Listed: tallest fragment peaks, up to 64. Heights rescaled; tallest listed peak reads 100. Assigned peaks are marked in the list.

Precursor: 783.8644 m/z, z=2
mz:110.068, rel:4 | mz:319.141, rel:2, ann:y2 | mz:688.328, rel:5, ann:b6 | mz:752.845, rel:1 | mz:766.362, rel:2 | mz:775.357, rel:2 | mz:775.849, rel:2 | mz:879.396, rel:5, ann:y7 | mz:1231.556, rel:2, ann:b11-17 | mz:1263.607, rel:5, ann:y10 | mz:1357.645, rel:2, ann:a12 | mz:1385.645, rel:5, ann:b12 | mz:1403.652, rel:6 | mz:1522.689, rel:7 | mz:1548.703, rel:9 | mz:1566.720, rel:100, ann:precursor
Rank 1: TSDRLDRESTSHY (prob. 90%)
Modified residues: none
Theoretical neutral mass: 1565.7070 Da
Explained intensity: 79%
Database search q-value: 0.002
From protein: Protocadherin Fat 1 (FAT1, Q14517)
Residues: 1093-1105
Protein's organism: Homo sapiens
Observed mass: 1565.714 Da

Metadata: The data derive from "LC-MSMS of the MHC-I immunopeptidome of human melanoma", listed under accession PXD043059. Species: Homo sapiens. Protease digestion: not performed. The instrument in this experiment was orbitrap.